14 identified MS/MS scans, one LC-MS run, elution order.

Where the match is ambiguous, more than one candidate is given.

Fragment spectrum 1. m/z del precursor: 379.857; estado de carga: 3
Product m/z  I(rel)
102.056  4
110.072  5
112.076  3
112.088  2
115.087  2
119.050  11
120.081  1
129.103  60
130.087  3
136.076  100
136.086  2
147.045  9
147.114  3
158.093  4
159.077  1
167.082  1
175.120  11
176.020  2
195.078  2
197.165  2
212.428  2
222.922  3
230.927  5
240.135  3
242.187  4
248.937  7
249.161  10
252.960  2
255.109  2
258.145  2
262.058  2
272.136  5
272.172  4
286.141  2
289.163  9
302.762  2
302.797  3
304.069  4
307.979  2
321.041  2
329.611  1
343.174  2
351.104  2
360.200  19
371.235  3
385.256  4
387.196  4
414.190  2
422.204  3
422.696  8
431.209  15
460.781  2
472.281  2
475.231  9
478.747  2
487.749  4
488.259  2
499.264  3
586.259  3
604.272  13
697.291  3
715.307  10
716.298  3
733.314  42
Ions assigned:
- y1 +R, 175.120
- y2 +N, 289.163
- y3 +A, 360.200
- y4 +D, 475.231
- y5 +E, 604.272
- y6 +E, 733.314
- y7(2+) +K, 431.209
- y8(2+) +L, 487.749
- y1-NH3, 158.093
- y2-NH3, 272.136
- y3-NH3, 343.174
- y5-H2O, 586.259
- y6-H2O, 715.307
- y7-H2O(2+), 422.204
- y7-NH3(2+), 422.696
- y8-H2O(2+), 478.747
- a2, 249.161
- int. KE-H2O, 240.135
- int. LK, 242.187
- int. KE, 258.145
- immonium E, 102.056
- immonium R-NH3, 112.088
- immonium Y, 136.076
Possible peptides:
- YLKEEDANR - near certain

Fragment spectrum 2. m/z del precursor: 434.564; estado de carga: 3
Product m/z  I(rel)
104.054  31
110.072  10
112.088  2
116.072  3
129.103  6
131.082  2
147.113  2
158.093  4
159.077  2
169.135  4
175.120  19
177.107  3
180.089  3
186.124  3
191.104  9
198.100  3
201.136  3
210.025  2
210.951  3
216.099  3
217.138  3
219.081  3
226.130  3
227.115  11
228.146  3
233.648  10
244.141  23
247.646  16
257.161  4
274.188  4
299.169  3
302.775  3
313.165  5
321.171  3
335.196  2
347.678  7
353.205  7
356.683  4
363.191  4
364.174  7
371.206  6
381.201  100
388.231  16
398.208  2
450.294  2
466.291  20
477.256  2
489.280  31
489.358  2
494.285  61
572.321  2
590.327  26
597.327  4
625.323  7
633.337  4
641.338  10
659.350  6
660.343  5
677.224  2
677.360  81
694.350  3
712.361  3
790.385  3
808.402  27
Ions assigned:
- y1 +R, 175.120
- y2 +V, 274.188
- y3 +N, 388.231
- y4 +T, 489.280
- y5 +T, 590.327
- y6 +S, 677.360
- y7 +M, 808.402
- b2 +SR, 244.141
- b3 +H, 381.201
- b3(2+), 191.104
- b4 +I, 494.285
- b4(2+), 247.646
- b5 +M, 625.323
- b5(2+), 313.165
- b6 +S, 712.361
- b6(2+), 356.683
- y1-NH3, 158.093
- y2-NH3, 257.161
- y3-NH3, 371.206
- y5-H2O, 572.321
- y6-H2O, 659.350
- y7-H2O, 790.385
- b2-H2O, 226.130
- b2-NH3, 227.115
- b3-H2O, 363.191
- b3-NH3, 364.174
- b4-NH3, 477.256
- b6-H2O, 694.350
- b6-H2O(2+), 347.678
- a3, 353.205
- a4, 466.291
- a5, 597.327
- int. TN, 216.099
- int. MS, 219.081
- immonium M, 104.054
- immonium H, 110.072
- immonium R-NH3, 112.088
Possible peptides:
- SRHIMSTTNVR - near certain

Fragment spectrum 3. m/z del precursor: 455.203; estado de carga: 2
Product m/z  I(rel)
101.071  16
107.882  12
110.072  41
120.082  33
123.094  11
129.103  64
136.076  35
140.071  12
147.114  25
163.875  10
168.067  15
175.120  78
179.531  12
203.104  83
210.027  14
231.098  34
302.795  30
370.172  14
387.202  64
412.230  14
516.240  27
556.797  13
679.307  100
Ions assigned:
- y1 +R, 175.120
- y3 +PD, 387.202
- y4 +E, 516.240
- y5 +Y, 679.307
- b2 +TE, 231.098
- y3-NH3, 370.172
- a2, 203.104
- immonium Y, 136.076
Possible peptides:
- TEYEPDR - very likely

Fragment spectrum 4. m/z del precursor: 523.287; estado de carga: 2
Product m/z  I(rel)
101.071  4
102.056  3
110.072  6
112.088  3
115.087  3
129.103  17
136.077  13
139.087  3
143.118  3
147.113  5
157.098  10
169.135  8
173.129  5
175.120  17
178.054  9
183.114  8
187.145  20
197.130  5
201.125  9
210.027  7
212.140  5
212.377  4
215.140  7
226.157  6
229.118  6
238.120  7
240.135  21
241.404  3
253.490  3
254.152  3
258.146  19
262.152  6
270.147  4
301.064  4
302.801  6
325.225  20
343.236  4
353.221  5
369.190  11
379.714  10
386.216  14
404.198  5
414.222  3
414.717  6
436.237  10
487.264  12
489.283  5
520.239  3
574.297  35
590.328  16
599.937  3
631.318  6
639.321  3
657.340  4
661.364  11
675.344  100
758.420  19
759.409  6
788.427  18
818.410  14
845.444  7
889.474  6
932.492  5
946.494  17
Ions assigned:
- y1 +R, 175.120
- y3 +PN, 386.216
- y4 +T, 487.264
- y5 +S, 574.297
- y6 +T, 675.344
- y7 +I, 788.427
- y8 +T, 889.474
- y9 +G, 946.494
- b2 +VG, 157.098
- b3 +T, 258.146
- y3-NH3, 369.190
- y6-H2O, 657.340
- y8-H2O(2+), 436.237
- b2-H2O, 139.087
- b3-H2O, 240.135
- b4-H2O, 353.221
- a2, 129.103
- int. TI-CO, 187.145
- int. TI-H2O, 197.130
- int. TI, 215.140
- immonium R-NH3, 112.088
Possible peptides:
- VGTITSTPNR - near certain

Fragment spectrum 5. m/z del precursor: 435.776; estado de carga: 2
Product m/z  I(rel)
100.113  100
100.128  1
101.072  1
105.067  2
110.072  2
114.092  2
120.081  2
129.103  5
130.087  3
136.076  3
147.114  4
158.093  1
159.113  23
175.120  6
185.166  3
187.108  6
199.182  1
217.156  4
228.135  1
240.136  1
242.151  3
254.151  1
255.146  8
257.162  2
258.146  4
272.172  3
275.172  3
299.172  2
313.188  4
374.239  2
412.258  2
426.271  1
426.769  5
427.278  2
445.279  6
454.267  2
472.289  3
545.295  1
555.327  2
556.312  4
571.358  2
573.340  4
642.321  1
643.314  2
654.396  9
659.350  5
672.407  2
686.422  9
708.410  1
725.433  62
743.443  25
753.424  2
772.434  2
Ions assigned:
- y1 +K, 147.114
- y4 +NAL, 445.279
- b2 +IQ, 242.151
- b3 +A, 313.188
- b4 +L, 426.271
- y1-H2O, 129.103
- y1-NH3, 130.087
- prec-H2O(2+), 426.769
- immonium Q, 101.072
Possible peptides:
- IQALNALK - very likely

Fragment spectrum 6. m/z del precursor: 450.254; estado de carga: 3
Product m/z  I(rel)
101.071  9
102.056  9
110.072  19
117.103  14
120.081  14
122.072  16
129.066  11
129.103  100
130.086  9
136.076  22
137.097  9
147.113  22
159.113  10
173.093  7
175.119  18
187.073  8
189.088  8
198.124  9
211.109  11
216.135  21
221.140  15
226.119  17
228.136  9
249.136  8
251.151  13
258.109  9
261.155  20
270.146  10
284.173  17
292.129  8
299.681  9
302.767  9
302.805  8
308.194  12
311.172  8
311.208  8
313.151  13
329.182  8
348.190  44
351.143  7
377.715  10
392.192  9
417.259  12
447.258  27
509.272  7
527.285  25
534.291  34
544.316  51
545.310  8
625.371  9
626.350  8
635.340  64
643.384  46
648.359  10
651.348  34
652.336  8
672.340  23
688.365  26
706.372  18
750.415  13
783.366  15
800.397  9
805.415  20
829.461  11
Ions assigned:
- y1 +K, 147.113
- y2 +N, 261.155
- y3 +S, 348.190
- y4 +V, 447.258
- y5 +S, 534.291
- y6 +T, 635.340
- y7 +A, 706.372
- b2 +SK, 216.135
- b5 +LTN, 544.316
- b6 +V, 643.384
- y1-H2O, 129.103
- y1-NH3, 130.086
- y7-H2O, 688.365
- b2-H2O, 198.124
- b3-H2O, 311.208
- b5-NH3, 527.285
- b6-H2O, 625.371
- b6-NH3, 626.350
- int. AT, 173.093
- int. TS, 189.088
- int. LTN-H2O, 311.172
- int. LTN, 329.182
Possible peptides:
- SKLTNVATSVSNK - near certain

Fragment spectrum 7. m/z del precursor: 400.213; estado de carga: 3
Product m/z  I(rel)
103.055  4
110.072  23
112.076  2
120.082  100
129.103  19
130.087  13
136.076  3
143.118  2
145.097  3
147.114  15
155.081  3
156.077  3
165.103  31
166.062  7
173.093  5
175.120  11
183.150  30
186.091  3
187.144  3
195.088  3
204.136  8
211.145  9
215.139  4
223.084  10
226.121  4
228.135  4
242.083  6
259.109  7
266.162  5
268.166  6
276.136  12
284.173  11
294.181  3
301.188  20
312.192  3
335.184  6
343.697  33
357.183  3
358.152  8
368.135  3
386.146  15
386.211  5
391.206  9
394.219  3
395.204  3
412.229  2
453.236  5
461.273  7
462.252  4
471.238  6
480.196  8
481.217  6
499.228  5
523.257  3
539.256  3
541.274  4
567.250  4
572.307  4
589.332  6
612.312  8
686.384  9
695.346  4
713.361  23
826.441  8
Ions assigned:
- y1 +K, 147.114
- y2 +H, 284.173
- y3 +Q, 412.229
- y4 +E, 541.274
- y5 +A, 612.312
- y6 +T, 713.361
- y6(2+), 357.183
- y7 +L, 826.441
- y8(2+) +P, 462.252
- b2 +FQ, 276.136
- y1-H2O, 129.103
- y1-NH3, 130.087
- y2-H2O, 266.162
- y3-H2O, 394.219
- y3-NH3, 395.204
- y4-H2O, 523.257
- y6-H2O, 695.346
- b2-NH3, 259.109
- int. TA-CO, 145.097
- int. TA-H2O, 155.081
- int. TA, 173.093
- int. PL-CO, 183.150
- int. LT-CO, 187.144
- int. PL, 211.145
- int. LT, 215.139
- int. QP, 226.121
- int. PLT-H2O, 294.181
- int. PLT, 312.192
- immonium H, 110.072
- immonium F, 120.082
Possible peptides:
- FQPLTAEQHK - near certain

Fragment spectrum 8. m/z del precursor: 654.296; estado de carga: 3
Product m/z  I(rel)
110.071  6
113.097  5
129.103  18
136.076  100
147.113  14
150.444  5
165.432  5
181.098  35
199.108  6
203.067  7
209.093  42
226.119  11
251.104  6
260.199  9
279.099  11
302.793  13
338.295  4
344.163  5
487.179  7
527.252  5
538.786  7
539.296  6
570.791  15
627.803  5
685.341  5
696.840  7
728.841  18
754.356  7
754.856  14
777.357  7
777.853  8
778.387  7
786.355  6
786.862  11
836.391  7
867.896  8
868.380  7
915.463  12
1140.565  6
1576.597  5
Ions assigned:
- y1 +K, 147.113
- y2 +L, 260.199
- y6, 778.387
- y7 +H, 915.463
- y9 +PQ, 1140.565
- y9(2+), 570.791
- y10(2+) +N, 627.803
- y12(2+) +SD, 728.841
- y13(2+) +D, 786.355
- y14(2+) +Y, 867.896
- y1-H2O, 129.103
- y12-CH4SO(2+), 696.840
- y13-CH4SO(2+), 754.356
- y13-H2O(2+), 777.357
- y13-NH3(2+), 777.853
- b2-H2O, 209.093
- b4-H2O, 487.179
- a2, 199.108
- int. DS, 203.067
- int. PQ, 226.119
- int. YD-CO, 251.104
- int. YD, 279.099
- immonium H, 110.071
- immonium Y, 136.076
- y13(2+) iso1, 786.862
Possible peptides:
- EPYDSDNPQHEEM(+15.99)LLK - near certain

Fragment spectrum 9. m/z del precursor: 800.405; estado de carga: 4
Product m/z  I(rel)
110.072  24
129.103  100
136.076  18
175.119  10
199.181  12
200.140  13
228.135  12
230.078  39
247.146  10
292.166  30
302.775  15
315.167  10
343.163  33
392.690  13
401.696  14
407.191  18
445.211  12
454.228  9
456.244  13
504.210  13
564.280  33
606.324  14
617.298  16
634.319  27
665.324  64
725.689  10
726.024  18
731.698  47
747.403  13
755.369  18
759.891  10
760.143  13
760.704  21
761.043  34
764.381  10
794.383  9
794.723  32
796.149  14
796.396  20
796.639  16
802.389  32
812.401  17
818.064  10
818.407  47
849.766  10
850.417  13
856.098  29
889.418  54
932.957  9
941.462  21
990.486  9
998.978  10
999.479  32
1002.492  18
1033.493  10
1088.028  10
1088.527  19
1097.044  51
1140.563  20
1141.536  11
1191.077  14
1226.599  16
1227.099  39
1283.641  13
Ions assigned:
- y1 +R, 175.119
- y5, 564.280
- y6 +T, 665.324
- y7 +H, 802.389
- y7(2+), 401.696
- y8 +S, 889.418
- y8(2+), 445.211
- y9 +L, 1002.492
- y17(2+), 941.462
- y18(2+) +D, 998.978
- y20(2+) +PV, 1097.044
- y20(3+), 731.698
- y21(2+) +S, 1140.563
- y21(3+), 760.704
- y22(2+) +T, 1191.077
- y22(3+), 794.383
- y23(2+) +A, 1226.599
- y23(3+), 818.064
- b2 +YK, 292.166
- b3 +D, 407.191
- b5 +NI, 634.319
- b6 +I, 747.403
- y7-H2O(2+), 392.690
- y17-NH3(2+), 932.957
- y20-H2O(2+), 1088.028
- y20-NH3(2+), 1088.527
- b4-NH3, 504.210
- b5-NH3, 617.298
- b19-H2O(2+), 1033.493
- a5, 606.324
- prec-NH3(4+), 796.149
- int. NI-CO, 200.140
- int. NI, 228.135
- int. DN, 230.078
- int. DNI, 343.163
- int. DNII, 456.244
- immonium H, 110.072
- immonium Y, 136.076
- y21(3+) iso1, 761.043
- prec-NH3(4+) iso1, 796.396
- y23(2+) iso1, 1227.099
Possible peptides:
- YKDNIIATSPVDSNHQQATLLSHTSSSQR - near certain

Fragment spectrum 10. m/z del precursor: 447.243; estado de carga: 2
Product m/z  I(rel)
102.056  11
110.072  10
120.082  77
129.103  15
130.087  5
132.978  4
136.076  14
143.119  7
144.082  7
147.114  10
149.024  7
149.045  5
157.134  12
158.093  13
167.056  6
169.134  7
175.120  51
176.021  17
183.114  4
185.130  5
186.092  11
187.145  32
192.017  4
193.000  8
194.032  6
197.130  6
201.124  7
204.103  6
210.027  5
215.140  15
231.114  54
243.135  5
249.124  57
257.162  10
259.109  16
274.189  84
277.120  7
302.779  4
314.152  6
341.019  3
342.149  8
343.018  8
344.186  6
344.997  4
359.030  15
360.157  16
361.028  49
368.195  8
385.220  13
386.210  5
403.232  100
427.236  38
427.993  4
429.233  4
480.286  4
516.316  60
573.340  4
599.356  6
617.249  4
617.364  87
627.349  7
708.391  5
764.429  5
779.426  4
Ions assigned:
- y1 +R, 175.120
- y2 +V, 274.189
- y3 +E, 403.232
- y4 +L, 516.316
- y5 +T, 617.364
- y6 +F, 764.429
- b2 +EF, 277.120
- y1-NH3, 158.093
- y2-NH3, 257.162
- y3-H2O, 385.220
- y5-H2O, 599.356
- b2-H2O, 259.109
- b3-H2O, 360.157
- a1, 102.056
- a2, 249.124
- int. TL-CO, 187.145
- int. TL-H2O, 197.130
- int. TL, 215.140
- int. LE, 243.135
- int. TLE, 344.186
- immonium F, 120.082
Possible peptides:
- EFTLEVR - near certain

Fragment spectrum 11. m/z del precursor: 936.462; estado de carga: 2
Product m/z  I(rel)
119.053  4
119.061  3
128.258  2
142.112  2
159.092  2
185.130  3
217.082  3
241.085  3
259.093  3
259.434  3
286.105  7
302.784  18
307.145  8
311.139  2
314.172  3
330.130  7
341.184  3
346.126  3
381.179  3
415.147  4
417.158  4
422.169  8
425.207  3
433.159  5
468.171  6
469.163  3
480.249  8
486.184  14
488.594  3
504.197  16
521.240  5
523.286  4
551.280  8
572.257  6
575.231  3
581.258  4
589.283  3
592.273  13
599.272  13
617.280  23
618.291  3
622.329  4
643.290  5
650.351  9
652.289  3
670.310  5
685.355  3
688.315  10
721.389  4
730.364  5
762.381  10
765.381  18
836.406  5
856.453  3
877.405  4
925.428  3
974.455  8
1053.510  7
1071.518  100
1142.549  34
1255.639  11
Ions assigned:
- y2 +C(+57.02)K, 307.145
- y3 +D, 422.169
- y4 +V, 521.240
- y5 +A, 592.273
- y7 +AV, 762.381
- y8 +D, 877.405
- y9 +P, 974.455
- y10 +P, 1071.518
- y11 +A, 1142.549
- y12 +I, 1255.639
- b4, 433.159
- b5 +A, 504.197
- b6 +L, 617.280
- b7 +I, 730.364
- y10-H2O, 1053.510
- b3-H2O, 286.105
- b4-H2O, 415.147
- b5-H2O, 486.184
- b6-H2O, 599.272
- a6, 589.283
- int. AL, 185.130
- int. SE, 217.082
- int. EE, 259.093
- int. EAL, 314.172
- int. EEA, 330.130
- int. SEE, 346.126
- int. APPD, 381.179
- int. PPDAV, 480.249
- int. PPDAVA, 551.280
Possible peptides:
- SSEEALIAPPDAVAVDC(+57.02)K - near certain

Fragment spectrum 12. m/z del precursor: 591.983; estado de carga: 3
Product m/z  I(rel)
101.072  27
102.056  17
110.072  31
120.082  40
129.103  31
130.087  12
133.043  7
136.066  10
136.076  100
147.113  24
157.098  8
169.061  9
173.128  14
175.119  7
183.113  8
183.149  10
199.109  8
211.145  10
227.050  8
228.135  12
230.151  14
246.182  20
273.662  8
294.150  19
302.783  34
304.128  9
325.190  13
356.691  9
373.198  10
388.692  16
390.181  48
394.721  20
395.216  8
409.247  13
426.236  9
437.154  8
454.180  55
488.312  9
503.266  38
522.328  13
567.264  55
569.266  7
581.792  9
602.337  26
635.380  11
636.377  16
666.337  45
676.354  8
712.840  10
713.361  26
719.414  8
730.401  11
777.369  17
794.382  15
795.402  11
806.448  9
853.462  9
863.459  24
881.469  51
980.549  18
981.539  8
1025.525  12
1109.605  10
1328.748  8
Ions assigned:
- y1 +K, 147.113
- y2 +M(+15.99), 294.150
- y3 +C(+57.02), 454.180
- y4 +I, 567.264
- y5 +V, 666.337
- y6 +Q, 794.382
- b2 +IP, 211.145
- b4 +TP, 409.247
- b5 +L, 522.328
- b6 +N, 636.377
- b9 +TSG, 881.469
- b10 +V, 980.549
- y1-H2O, 129.103
- y1-NH3, 130.087
- y2-CH4SO, 230.151
- y3-CH4SO, 390.181
- y3-NH3, 437.154
- y4-CH4SO, 503.266
- y5-CH4SO, 602.337
- y6-NH3, 777.369
- b7-H2O, 719.414
- b8-H2O, 806.448
- b9-H2O, 863.459
- a2, 183.149
- int. PLN, 325.190
- int. TPLN, 426.236
- immonium Q, 101.072
- immonium C(cam), 133.043
Possible peptides:
- IPTPLNTSGVQVIC(+57.02)M(+15.99)K - near certain

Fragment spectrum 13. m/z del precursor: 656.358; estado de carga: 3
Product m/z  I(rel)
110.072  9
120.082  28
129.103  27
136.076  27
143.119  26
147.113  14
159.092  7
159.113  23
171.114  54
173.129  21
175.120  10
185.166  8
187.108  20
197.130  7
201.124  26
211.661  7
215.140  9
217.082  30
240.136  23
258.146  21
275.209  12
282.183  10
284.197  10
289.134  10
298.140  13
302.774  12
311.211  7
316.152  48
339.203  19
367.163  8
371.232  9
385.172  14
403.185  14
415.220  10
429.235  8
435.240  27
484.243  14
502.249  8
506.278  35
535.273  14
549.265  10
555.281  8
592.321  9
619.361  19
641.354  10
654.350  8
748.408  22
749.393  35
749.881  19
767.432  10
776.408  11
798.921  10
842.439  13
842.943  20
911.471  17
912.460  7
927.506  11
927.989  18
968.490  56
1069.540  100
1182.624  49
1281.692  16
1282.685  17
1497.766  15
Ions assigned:
- y1 +K, 147.113
- y2 +K, 275.209
- y3 +C(+57.02), 435.240
- y4 +A, 506.278
- y5 +I, 619.361
- y6 +E, 748.408
- y7 +Y, 911.471
- y8 +G, 968.490
- y9 +T, 1069.540
- y9(2+), 535.273
- y10 +I, 1182.624
- y11 +V, 1281.692
- y11(2+), 641.354
- y13 +SE, 1497.766
- y13(2+), 749.393
- y14(2+) +V, 798.921
- y15(2+) +S, 842.439
- b2 +IG, 171.114
- b3 +L, 284.197
- b4 +S, 371.232
- y1-H2O, 129.103
- b8-H2O, 767.432
- a2, 143.119
- int. SV-CO, 159.113
- int. LS-CO, 173.129
- int. SV, 187.108
- int. IT-H2O, 197.130
- int. LS, 201.124
- int. IT, 215.140
- int. SE, 217.082
- int. GLS-H2O, 240.136
- int. GLS, 258.146
- int. C(+57.02)K, 289.134
- int. VSE-H2O, 298.140
- int. VSE, 316.152
- int. SVSE, 403.185
- int. VSEV, 415.220
- int. SEVI, 429.235
- immonium Y, 136.076
- y15(2+) iso1, 842.943
- y11 iso1, 1282.685
Possible peptides:
- IGLSVSEVITGYEIAC(+57.02)KK - near certain

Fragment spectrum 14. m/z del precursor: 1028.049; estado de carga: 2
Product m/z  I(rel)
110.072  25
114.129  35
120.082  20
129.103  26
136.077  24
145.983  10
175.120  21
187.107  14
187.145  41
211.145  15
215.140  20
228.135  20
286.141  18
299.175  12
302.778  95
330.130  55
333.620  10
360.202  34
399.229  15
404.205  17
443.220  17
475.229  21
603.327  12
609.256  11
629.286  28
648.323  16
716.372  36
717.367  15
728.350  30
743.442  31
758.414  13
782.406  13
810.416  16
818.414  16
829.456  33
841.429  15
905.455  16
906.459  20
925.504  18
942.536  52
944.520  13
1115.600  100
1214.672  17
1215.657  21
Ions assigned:
- y6, 648.323
- y8 +GI, 818.414
- y9 +S, 905.455
- y11 +PL, 1115.600
- y12 +V, 1214.672
- b3 +DDV, 330.130
- b4 +I, 443.220
- b6 +GE, 629.286
- b7 +V, 728.350
- b8 +L, 841.429
- y1-H2O, 129.103
- y2-NH3, 187.107
- int. GEV, 286.141
Possible peptides:
- DDVIGEVLVPLSGIELSDGK - very likely

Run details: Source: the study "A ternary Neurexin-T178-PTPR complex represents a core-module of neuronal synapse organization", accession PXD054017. The study's record names Mus musculus and Rattus norvegicus. Digested with trypsin. Fragmented by HCD.